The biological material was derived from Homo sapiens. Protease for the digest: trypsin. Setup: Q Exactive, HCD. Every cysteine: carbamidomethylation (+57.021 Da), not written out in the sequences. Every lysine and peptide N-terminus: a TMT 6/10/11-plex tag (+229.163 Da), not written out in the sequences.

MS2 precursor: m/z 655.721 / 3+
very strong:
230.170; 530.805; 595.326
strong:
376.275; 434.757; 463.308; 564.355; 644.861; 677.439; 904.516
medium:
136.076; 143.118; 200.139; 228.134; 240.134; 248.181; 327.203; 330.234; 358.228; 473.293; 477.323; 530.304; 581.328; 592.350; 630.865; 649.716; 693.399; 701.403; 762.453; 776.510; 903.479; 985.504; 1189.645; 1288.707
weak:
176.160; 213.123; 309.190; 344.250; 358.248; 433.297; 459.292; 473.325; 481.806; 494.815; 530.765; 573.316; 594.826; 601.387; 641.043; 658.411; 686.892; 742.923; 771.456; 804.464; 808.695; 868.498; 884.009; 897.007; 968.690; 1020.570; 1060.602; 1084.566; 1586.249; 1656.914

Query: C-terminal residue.
That is lysine (K).

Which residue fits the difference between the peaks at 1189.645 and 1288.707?
Spacing 99.062 -> valine (V), residue mass 99.068.

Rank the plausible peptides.
QKTEDEVLTSK (confidence 99%)

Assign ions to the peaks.
whole tag at 230.170, a1 at 330.234, b1 at 358.228, b2++ at 358.248, y1 at 376.275, y2 at 463.308, b4++ at 473.293, b5++ at 530.805, y3 at 564.355, b6++ at 595.326, b7++ at 644.861, p-H2O+++ at 649.716, y4 at 677.439, b8++ at 701.403, b9-H2O++ at 742.923, y5 at 776.510, y10++ at 804.464, y7 at 1020.570, b5 at 1060.602, b6 at 1189.645, b7 at 1288.707

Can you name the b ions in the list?
b1, b2, b4, b5, b6, b7 and b8.

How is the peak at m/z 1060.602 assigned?
The peak at m/z 1060.602 is the ion b5, which here means the first 5 residues (QKTED), charge 1+.

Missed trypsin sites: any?
Missed sites: 1, after K2.